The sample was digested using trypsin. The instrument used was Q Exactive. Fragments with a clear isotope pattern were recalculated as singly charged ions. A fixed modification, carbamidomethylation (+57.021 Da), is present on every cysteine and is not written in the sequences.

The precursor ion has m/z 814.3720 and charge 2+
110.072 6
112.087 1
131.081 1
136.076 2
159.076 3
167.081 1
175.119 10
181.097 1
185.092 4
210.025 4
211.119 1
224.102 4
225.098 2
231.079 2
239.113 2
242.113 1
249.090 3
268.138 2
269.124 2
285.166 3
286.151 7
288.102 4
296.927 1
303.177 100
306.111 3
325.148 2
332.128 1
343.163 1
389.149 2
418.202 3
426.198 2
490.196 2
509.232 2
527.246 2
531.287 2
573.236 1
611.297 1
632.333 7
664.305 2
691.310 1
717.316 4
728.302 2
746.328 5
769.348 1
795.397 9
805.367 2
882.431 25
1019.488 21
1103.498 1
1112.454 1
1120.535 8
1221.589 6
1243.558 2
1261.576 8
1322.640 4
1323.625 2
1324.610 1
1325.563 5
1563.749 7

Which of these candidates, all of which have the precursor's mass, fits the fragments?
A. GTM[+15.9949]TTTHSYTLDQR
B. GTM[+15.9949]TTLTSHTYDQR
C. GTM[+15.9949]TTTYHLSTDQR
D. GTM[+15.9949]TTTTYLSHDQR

Best fit: A
b and y ion matches: 15 for A, 10 for B, 11 for C and 11 for D.

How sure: secure
Matched peaks:
175.12 → y1
303.18 → y2
418.20 → y3
531.29 → y4
632.33 → y5
795.40 → y6
882.43 → y7
1019.49 → y8
1120.54 → y9
1221.59 → y10
611.30 → y10^2+
1322.64 → y11
159.08 → b2
306.11 → b3
1325.56 → b12
285.17 → y2-H2O
286.15 → y2-NH3
1103.50 → y9-NH3
242.11 → b3-CH4SO
288.10 → b3-H2O
343.16 → b4-CH4SO
389.15 → b4-H2O
490.20 → b5-H2O
728.30 → b7-H2O
769.35 → b8-CH4SO
1261.58 → b12-CH4SO
131.08 → a2
805.37 → precursor-H2O^2+
211.12 → int(TH-CO)
225.10 → int(HS)
231.08 → int(TM[+15.9949]-H2O)
239.11 → int(TH)
249.09 → int(TM[+15.9949])
110.07 → immonium H
112.09 → immonium R-NH3
136.08 → immonium Y